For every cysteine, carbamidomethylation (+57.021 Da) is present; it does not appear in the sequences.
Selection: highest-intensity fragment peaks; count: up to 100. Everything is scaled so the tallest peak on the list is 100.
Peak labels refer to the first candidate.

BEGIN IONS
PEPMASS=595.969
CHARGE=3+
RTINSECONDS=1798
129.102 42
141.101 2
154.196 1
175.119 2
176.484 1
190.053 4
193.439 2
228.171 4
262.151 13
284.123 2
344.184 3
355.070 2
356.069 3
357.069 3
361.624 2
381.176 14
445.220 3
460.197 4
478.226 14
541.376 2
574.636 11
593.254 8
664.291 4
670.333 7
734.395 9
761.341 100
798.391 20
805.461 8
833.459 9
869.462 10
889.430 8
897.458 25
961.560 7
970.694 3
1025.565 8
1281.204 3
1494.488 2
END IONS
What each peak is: 175.119 = y1 +R; 262.151 = y2 +S; 478.226 = y4 +SE; 593.254 = y5 +D; 664.291 = y6 +A; 761.341 = y7 +P; 381.176 = y7²⁺; 889.430 = y8 +K; 445.220 = y8²⁺; 190.053 = b1 +[Acetyl]-M[Oxidation]; 460.197 = b3 +NR; 670.333 = b5 +PI; 798.391 = b6 +Q; 897.458 = b7 +V; 1025.565 = b8 +K; 734.395 = b6-CH4SO; 833.459 = b7-CH4SO; 961.560 = b8-CH4SO; 869.462 = a7; 574.636 = parent-CH4SO³⁺; 228.171 = int. VK; 284.123 = int. PAD
Proposed peptides:
  [Acetyl]-M[Oxidation]NRPIQVKPADSESR (0.99)
Modifications: acetylation on the N-terminus and oxidation on M1
Elemental formula: C73H124N24O26S
Calculated mass: 1784.8839 Da

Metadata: This sample is of Homo sapiens origin. Ion dissociation was performed by HCD.